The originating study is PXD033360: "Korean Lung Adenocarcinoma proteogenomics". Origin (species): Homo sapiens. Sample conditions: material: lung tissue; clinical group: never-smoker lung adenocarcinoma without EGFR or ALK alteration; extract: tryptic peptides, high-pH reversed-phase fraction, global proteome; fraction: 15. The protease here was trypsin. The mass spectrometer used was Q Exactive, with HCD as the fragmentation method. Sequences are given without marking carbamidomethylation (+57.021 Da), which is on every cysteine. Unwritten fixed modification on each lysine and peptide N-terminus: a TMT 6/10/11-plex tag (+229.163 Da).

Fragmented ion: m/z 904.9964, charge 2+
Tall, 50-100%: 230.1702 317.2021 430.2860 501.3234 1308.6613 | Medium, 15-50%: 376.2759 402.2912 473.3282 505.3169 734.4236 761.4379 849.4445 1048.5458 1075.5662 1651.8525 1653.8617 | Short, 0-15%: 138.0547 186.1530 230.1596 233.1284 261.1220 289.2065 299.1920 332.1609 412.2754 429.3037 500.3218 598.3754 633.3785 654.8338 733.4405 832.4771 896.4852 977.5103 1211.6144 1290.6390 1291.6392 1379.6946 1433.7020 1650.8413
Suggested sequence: SLAPYAQDTQEK - 0.99
Mods: only the fixed ones
Theoretical neutral mass: 1807.9722 Da
Share of listed intensity explained: 92%
Bond coverage: 11 of 11
From protein: Apolipoprotein A-IV (APOA4, P06727)
Taxon: Homo sapiens
Annotation: y1 +K at 376.2759 | y2 +E at 505.3169 | y3 +Q at 633.3785 | y4 +T at 734.4236 | y5 +D at 849.4445 | y6 +Q at 977.5103 | y7 +A at 1048.5458 | y8 +Y at 1211.6144 | y9 +P at 1308.6613 | y9^2 at 654.8338 | y10 +A at 1379.6946 | b1 +S at 317.2021 | b2 +L at 430.2860 | b3 +A at 501.3234 | b4 +P at 598.3754 | b5 +Y at 761.4379 | b6 +A at 832.4771 | b8 +QD at 1075.5662 | b11 +TQE at 1433.7020 | y9-18 at 1290.6390 | y9-17 at 1291.6392 | b2-18 at 412.2754 | a1 at 289.2065 | a2 at 402.2912 | a3 at 473.3282 | a5 at 733.4405 | precursor-17^2 at 896.4852 | int. PY-28 at 233.1284 | int. PY at 261.1220 | int. APY at 332.1609 | tag ion at 230.1702